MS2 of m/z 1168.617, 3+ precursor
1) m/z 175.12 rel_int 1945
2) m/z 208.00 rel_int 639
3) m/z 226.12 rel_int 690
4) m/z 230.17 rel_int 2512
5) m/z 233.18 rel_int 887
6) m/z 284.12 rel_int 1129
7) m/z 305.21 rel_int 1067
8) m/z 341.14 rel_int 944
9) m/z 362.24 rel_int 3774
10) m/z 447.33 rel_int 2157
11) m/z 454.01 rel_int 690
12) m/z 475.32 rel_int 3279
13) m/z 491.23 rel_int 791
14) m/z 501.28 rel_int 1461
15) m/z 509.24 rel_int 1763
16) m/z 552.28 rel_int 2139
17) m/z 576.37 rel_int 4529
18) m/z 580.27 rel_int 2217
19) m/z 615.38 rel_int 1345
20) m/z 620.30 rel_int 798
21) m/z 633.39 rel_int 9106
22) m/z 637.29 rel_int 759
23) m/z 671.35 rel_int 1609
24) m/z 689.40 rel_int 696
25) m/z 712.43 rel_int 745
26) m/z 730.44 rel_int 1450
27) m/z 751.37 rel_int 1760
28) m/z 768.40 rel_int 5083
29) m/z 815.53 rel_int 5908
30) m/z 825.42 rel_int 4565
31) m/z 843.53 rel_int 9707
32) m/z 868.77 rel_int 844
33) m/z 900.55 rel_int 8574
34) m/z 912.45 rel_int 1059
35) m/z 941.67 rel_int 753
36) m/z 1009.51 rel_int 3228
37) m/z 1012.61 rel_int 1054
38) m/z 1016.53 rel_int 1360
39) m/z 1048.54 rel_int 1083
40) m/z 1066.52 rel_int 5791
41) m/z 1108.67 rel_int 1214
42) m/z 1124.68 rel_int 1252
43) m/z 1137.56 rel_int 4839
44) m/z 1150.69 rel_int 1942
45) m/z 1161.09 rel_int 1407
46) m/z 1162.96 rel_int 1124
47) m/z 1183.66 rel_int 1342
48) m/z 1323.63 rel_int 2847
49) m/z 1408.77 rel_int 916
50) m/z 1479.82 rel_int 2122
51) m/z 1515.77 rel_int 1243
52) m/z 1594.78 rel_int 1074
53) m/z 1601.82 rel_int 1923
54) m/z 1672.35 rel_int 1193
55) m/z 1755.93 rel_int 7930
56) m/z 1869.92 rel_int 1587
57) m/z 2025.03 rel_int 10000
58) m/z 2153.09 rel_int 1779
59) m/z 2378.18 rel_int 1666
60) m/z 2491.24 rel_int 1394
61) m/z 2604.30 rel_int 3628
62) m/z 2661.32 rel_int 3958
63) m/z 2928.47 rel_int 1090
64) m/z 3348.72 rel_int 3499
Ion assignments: 175.12: y1, 501.28: y5, 671.35: y7, 768.40: y8, 825.42: y9, 912.45: y10, 1009.51: y11, 1066.52: y12, 1137.56: y13, 1323.63: y15, 1755.93: y16, 2025.03: y19, 1048.54: y20++, 2153.09: y21, 1161.09: y23++, 2378.18: y24, 2491.24: y25, 2604.30: y26, 2661.32: y27, 2928.47: y30, 362.24: b1, 475.32: b2, 576.37: b3, 633.39: b4, 730.44: b5, 843.53: b6, 900.55: b7, 1183.66: b10, 1408.77: b13, 1479.82: b14, 751.37: y8-NH3, 615.38: b4-H2O, 712.43: b5-H2O, 447.33: a2, 815.53: a6, 226.12: internal-GPA, 284.12: internal-GP[+15.9949]P[+15.9949], 341.14: internal-GP[+15.9949]P[+15.9949]G, 509.24: internal-P[+15.9949]P[+15.9949]GPAG, 305.21: whole tag
Likeliest peptide: [+304.2071]-GLTGPIGP[+15.9949]P[+15.9949]GPAGAPGDK[+304.2071]GEAGPSGPP[+15.9949]GPTGAR [fair]
Observed mass: 3502.829 Da

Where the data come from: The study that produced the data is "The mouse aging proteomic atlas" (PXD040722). Sampled organism(s): Mus musculus. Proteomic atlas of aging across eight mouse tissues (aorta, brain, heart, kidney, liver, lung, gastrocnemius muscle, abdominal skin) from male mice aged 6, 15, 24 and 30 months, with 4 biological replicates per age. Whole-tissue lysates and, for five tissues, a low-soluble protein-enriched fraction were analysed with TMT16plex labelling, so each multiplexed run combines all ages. The sample: strain: C57BL/6J; genotype: wild type; mixed in run: ages 6, 15, 24 and 30 months. The enzyme used for digestion was trypsin. The mass spectrometer was Orbitrap Fusion Lumos.